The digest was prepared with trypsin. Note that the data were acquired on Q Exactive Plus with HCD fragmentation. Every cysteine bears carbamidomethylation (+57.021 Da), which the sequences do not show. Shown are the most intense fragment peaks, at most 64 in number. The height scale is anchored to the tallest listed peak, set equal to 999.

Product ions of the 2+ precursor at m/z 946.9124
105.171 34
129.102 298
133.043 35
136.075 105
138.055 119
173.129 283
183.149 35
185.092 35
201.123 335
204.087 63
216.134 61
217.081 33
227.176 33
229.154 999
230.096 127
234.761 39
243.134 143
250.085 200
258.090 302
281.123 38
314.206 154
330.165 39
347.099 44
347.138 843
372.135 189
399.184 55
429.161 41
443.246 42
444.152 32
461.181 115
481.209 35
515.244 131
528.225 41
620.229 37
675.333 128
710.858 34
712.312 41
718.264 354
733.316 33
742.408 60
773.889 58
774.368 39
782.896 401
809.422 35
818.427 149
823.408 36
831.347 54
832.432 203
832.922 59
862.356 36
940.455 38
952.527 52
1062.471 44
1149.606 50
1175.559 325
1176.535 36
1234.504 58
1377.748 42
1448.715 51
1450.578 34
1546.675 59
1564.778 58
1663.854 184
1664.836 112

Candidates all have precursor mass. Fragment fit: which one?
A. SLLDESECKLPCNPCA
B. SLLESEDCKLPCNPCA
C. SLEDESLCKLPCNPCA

Option B.

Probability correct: 0.99
Matched peaks:
y2: 250.085
y3: 347.138
y4: 461.181
y6: 718.264
y7: 831.347
y10: 1234.504
y12: 1450.578
b2: 201.123
b3: 314.206
b4: 443.246
b9: 1062.471
b10: 1175.559
b13: 1546.675
y4-NH3: 444.152
a2: 173.129
int(LES): 330.165
int(PCN): 372.135
Imm-C(cam): 133.043